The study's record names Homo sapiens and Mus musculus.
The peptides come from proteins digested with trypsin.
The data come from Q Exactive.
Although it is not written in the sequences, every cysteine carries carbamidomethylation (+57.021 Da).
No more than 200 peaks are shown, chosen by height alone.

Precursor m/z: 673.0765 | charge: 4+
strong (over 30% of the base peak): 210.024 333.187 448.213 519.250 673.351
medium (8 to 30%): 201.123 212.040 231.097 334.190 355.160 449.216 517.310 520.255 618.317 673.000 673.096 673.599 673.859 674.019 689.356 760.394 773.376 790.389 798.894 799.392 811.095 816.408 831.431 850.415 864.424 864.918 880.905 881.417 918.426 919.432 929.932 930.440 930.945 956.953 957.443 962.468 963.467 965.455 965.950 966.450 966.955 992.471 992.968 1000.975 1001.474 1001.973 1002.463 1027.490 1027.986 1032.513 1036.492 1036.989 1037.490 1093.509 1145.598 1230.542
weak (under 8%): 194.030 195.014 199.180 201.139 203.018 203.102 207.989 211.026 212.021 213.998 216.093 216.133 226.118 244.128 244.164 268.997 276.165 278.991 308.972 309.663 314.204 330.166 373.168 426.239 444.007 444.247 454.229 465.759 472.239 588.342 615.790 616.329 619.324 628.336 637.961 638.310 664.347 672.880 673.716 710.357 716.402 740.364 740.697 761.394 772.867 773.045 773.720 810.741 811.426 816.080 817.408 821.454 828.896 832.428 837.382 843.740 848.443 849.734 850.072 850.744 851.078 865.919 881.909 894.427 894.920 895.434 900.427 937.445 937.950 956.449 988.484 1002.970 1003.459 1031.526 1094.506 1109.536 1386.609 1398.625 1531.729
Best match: AATEVSKELSESQVHMMAAAVADGTR
Estimated probability: 0.99
Modifications: none | Elemental formula: C110H185N33O41S2 | Calculated monoisotopic mass: 2688.2847 Da | Bonds covered: 19 of 25 | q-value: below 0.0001 | Organism: Homo sapiens | Observed mass: 2688.277 Da | Stretches of unproven order: S6-E8, S12-V14, T25-R26
Explained peaks: 201.12 (internal LS); 203.10 (internal TE-28); 216.09 (y4-17^2); 216.13 (a3); 226.12 (b3-18); 231.10 (internal TE); 244.13 (b3); 276.17 (y2); 309.66 (y6^2); 330.17 (internal TEV); 333.19 (y3); 334.19 (y3 isotope); 355.16 (b4-18); 373.17 (b4); 444.25 (a5); 448.21 (y4); 449.22 (y4 isotope); 454.23 (b5-18); 472.24 (b5); 519.25 (y5); 520.26 (y5 isotope); 615.79 (y12^2); 618.32 (y6); 619.32 (y6 isotope); 689.36 (y7); 760.39 (y8); 761.39 (y8 isotope); 772.87 (y15^2); 773.05 (y22^3); 773.38 (y22^3 isotope); 790.39 (b15-17^2); 798.89 (b15^2); 799.39 (b15^2 isotope); 816.41 (b8); 817.41 (b8 isotope); 831.43 (y9); 832.43 (y9 isotope); 837.38 (y16^2); 849.73 (y24^3); 850.07 (y24^3 isotope); 864.42 (b16^2); 880.91 (y17^2); 929.93 (b17^2); 930.44 (b17^2 isotope); 930.95 (b17^2 2nd isotope); 937.45 (y18^2); 937.95 (y18^2 isotope); 956.45 (b18-18^2); 956.95 (b18-18^2 isotope); 962.47 (y10); 963.47 (y10 isotope); 965.46 (b18^2); 965.95 (b18^2 isotope); 966.45 (b18^2 2nd isotope); 966.96 (b18^2 3rd isotope); 1000.98 (b19^2); 1001.47 (b19^2 isotope); 1001.97 (b19^2 2nd isotope); 1027.49 (b20-18^2); 1027.99 (b20-18^2 isotope); 1036.49 (b20^2); 1036.99 (b20^2 isotope); 1037.49 (b20^2 2nd isotope); 1093.51 (y11); 1094.51 (y11 isotope); 1109.54 (y21^2)